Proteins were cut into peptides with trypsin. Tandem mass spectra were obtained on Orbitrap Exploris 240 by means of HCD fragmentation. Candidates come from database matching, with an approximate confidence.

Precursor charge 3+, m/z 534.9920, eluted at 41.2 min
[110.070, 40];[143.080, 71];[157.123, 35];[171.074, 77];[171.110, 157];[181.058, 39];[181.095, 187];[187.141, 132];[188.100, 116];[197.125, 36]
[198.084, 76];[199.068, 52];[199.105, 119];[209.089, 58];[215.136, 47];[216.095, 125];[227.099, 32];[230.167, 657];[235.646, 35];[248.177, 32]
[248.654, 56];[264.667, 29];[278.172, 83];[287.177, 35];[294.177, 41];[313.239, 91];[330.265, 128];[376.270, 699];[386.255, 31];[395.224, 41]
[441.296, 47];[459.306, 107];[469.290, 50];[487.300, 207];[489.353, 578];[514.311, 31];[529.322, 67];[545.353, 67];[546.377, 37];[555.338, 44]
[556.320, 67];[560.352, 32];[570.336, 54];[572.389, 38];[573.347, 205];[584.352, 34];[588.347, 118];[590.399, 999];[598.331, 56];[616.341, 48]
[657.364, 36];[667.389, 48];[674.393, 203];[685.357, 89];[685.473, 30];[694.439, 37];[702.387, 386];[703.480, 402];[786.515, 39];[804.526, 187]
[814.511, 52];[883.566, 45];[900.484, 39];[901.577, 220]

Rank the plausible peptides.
{"NTK[TMT6plex]EPTLTLK[TMT6plex]": 0.99}

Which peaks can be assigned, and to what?
internal PT-CO at 171.110; internal PT-H2O at 181.095; internal TL-CO at 187.141; a2 at 188.100; internal TL-H2O at 197.125; b2-H2O at 198.084; b2-NH3 at 199.068; internal PT at 199.105; internal EP-H2O at 209.089; internal TL at 215.136; b2 at 216.095; internal EP at 227.099; whole tag at 230.167; b3-H2O++ at 278.172; b3++ at 287.177; y1 at 376.270; internal TK[TMT6plex]-H2O at 441.296; internal TK[TMT6plex] at 459.306; internal K[TMT6plex]E-H2O at 469.290; internal K[TMT6plex]E at 487.300; y2 at 489.353; a3 at 545.353; b3-H2O at 555.338; b3-NH3 at 556.320; internal TK[TMT6plex]E-H2O at 570.336; y3-H2O at 572.389; b3 at 573.347; internal K[TMT6plex]EP at 584.352; internal TK[TMT6plex]E at 588.347; y3 at 590.399; a4 at 674.393; b4-NH3 at 685.357; y4-H2O at 685.473; y8++ at 694.439; b4 at 702.387; y4 at 703.480; y5-H2O at 786.515; y5 at 804.526; y6-H2O at 883.566; b6 at 900.484; y6 at 901.577

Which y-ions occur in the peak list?
y1, y2, y3, y4, y5, y6 and y8.